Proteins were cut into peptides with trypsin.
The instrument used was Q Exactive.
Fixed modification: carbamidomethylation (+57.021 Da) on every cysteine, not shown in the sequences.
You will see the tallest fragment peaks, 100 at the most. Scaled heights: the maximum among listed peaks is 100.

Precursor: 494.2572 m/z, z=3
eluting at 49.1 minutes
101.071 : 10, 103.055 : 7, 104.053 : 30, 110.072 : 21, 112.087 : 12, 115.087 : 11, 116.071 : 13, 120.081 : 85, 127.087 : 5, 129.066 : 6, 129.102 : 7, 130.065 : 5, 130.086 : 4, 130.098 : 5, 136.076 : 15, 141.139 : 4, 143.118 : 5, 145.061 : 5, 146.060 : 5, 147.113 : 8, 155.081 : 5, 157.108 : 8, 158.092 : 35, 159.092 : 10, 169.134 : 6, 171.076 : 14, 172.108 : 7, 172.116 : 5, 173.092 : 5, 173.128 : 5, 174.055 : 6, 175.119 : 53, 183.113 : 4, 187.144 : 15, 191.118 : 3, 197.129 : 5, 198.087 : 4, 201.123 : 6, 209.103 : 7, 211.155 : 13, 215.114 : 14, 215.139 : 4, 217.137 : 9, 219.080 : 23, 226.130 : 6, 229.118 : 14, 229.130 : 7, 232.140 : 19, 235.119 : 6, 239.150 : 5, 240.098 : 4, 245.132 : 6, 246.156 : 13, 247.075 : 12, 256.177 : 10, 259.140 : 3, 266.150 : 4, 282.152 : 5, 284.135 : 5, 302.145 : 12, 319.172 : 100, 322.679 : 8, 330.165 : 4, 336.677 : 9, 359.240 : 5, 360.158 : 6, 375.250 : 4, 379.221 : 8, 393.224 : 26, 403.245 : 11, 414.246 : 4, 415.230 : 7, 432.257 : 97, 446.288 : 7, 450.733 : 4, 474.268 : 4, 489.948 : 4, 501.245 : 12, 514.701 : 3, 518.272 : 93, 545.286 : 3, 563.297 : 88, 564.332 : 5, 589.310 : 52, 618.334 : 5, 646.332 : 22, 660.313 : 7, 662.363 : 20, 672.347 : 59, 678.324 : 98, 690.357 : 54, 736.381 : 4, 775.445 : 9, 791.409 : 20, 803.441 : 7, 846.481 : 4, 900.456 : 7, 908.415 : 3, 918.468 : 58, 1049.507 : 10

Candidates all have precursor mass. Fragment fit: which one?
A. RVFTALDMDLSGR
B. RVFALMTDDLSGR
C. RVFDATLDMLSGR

It is C, RVFDATLDMLSGR.

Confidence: 99%
Peak annotations: {"M immonium": 104.053, "R-NH3 immonium": 112.087, "b2-NH3++": 120.081, "SG internal": 145.061, "AT-H2O internal": 155.081, "y1-H2O": 157.108, "y1-NH3": 158.092, "AT internal": 173.092, "LS-CO internal": 173.128, "y1": 175.119, "LS-H2O internal": 183.113, "TL-CO internal": 187.144, "TL-H2O internal": 197.129, "LS internal": 201.123, "y2-NH3": 215.114, "TL internal": 215.139, "ML-CO internal": 217.137, "DM-CO internal": 219.080, "LD internal": 229.118, "y2": 232.140, "b2-NH3": 239.150, "ML internal": 245.132, "DM internal": 247.075, "b2": 256.177, "y5++": 282.152, "y3-NH3": 302.145, "y3": 319.172, "TLD internal": 330.165, "b6-H2O++": 336.677, "LDM internal": 360.158, "a3": 375.250, "b3": 403.245, "y4-H2O": 414.246, "y4-NH3": 415.230, "y4": 432.257, "b8-H2O++": 450.733, "b4-NH3": 501.245, "b4": 518.272, "y5-H2O": 545.286, "y5": 563.297, "b5": 589.310, "y6-H2O": 660.313, "a6": 662.363, "b6-H2O": 672.347, "y6": 678.324, "b6": 690.357, "a7": 775.445, "y7": 791.409, "b7": 803.441, "b8-H2O": 900.456, "b8": 918.468, "b9": 1049.507}